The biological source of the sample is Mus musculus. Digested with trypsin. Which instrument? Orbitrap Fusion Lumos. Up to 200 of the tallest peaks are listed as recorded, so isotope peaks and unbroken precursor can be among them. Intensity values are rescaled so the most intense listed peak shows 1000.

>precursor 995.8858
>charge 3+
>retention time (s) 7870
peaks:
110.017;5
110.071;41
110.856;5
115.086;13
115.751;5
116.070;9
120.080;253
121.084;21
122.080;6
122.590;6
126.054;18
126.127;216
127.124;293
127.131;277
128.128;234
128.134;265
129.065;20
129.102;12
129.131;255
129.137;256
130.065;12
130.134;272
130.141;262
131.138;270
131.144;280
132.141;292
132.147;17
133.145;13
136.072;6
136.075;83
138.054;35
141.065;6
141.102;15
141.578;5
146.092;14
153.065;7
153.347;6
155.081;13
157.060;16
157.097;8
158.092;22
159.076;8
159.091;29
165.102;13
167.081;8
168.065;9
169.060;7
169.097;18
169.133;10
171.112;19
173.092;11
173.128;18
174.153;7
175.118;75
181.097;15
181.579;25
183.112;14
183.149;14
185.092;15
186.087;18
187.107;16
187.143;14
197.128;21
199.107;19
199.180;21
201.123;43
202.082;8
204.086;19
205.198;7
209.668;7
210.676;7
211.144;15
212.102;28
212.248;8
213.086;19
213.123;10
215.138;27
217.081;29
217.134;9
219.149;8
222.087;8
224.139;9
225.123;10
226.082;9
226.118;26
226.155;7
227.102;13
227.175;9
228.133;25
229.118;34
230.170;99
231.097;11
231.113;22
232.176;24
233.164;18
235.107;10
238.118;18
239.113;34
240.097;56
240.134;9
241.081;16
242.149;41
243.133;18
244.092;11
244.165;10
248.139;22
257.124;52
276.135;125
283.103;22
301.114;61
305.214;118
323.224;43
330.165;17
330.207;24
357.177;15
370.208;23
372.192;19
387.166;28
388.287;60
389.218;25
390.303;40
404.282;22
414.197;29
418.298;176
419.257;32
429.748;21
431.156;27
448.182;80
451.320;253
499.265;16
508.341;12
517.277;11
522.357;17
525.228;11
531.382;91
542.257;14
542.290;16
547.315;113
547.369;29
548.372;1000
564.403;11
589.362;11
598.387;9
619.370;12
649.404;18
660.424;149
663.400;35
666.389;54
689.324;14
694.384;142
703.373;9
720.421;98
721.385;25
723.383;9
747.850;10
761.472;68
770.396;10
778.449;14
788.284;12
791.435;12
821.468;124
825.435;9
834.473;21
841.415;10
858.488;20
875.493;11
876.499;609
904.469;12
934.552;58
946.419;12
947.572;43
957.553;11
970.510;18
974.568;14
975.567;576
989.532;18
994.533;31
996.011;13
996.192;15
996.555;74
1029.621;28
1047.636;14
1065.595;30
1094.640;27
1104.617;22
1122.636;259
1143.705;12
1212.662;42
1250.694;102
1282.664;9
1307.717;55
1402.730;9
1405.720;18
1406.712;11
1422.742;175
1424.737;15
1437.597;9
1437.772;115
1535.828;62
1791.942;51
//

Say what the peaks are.
451.320 → y1 +K[+304.2071]
548.372 → y2 +P
663.400 → y3 +D
720.421 → y4 +G
821.468 → y5 +T
934.552 → y6 +I
1047.636 → y7 +L
418.298 → b1 +[+304.2071]-I
531.382 → b2 +L
660.424 → b3 +E
761.472 → b4 +T
876.499 → b5 +D
975.567 → b6 +V
1122.636 → b7 +F
1250.694 → b8 +Q
1307.717 → b9 +G
1422.742 → b10 +D
1535.828 → b11 +I
1791.942 → b13 +QQ
1029.621 → y7-H2O
858.488 → b5-H2O
957.553 → b6-H2O
1104.617 → b7-H2O
1405.720 → b10-NH3
390.303 → a1
947.572 → a6
1094.640 → a7
141.065 → int(TG-H2O)
158.092 → int(QG-CO)
159.076 → int(TG)
185.092 → int(DP-CO)
186.087 → int(QG)
187.143 → int(IT-CO)
197.128 → int(IT-H2O)
199.180 → int(LI-CO)
201.123 → int(DI-CO)
213.086 → int(DP)
215.138 → int(IT)
217.081 → int(TD)
225.123 → int(LE-H2O)
227.175 → int(LI)
229.118 → int(DI)
231.097 → int(ET)
242.149 → int(IQ)
243.133 → int(LE)
248.139 → int(FQ-CO)
257.124 → int(QQ)
276.135 → int(FQ)
301.114 → int(QGD)
357.177 → int(DIQ)
370.208 → int(IQQ)
389.218 → int(QFL)
414.197 → int(QGDI)
448.182 → int(FQGD)
517.277 → int(IQQF)
120.080 → imm. F
305.214 → cleaved tag
126.127 → reporter
127.124 → reporter
127.131 → reporter
128.128 → reporter
128.134 → reporter
129.131 → reporter
129.137 → reporter
130.134 → reporter
130.141 → reporter
131.138 → reporter
131.144 → reporter
132.141 → reporter
132.147 → reporter
133.145 → reporter
121.084 → imm. F isotope
1406.712 → b10-NH3 isotope

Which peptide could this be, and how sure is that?
[+304.2071]-ILETDVFQGDIQQFLITGDPK[+304.2071], very strong, 99%

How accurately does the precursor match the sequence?
The error is 0.0 ppm, given a calculated m/z of 995.8858.

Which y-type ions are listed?
y1, y2, y3, y4, y5, y6 and y7.

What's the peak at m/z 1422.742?
The identity of the m/z 1422.742 peak is b10: the first 10 residues (ILETDVFQGD), charge 1+.